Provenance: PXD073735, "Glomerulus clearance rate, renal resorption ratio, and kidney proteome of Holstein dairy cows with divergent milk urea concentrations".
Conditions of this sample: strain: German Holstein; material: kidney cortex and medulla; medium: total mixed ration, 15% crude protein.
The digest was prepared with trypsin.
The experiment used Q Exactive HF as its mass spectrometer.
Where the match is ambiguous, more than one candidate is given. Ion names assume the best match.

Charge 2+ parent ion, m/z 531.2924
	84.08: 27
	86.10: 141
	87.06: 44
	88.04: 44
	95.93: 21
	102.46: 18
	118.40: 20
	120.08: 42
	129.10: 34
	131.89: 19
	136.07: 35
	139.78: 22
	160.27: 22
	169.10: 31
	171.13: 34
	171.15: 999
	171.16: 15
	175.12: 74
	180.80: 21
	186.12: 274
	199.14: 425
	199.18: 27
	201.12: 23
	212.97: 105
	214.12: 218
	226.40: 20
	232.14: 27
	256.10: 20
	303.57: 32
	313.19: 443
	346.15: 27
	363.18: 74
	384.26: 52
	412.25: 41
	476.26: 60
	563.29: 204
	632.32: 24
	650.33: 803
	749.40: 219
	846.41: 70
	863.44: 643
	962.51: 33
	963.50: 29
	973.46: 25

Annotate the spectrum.
y_1 +R = 175.12, y_2 +G = 232.14, y_3 +M = 363.18, y_4 +I = 476.26, y_5 +S = 563.29, y_6 +S = 650.33, y_7 +V = 749.40, y_8 +N = 863.44, y_9 +V = 962.51, b_2 +VV = 199.14, b_3 +N = 313.19, b_4 +V = 412.25, y_3-NH3 = 346.15, y_6-H2O = 632.32, y_8-NH3 = 846.41, a_2 = 171.15, a_4 = 384.26, int. VN-CO = 186.12, int. SI = 201.12, int. VN = 214.12, L/I immonium = 86.10, N immonium = 87.06

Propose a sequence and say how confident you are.
VVNVSSIMGR
How sure: 99%

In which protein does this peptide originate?
Retinol dehydrogenase 16 (all-trans) (RDH16, A0A3Q1N166), residues 182 to 191.

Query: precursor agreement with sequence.
The calculated value is m/z 531.2922, and the resulting error is +0.3 ppm.

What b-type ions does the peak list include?
b2, b3 and b4.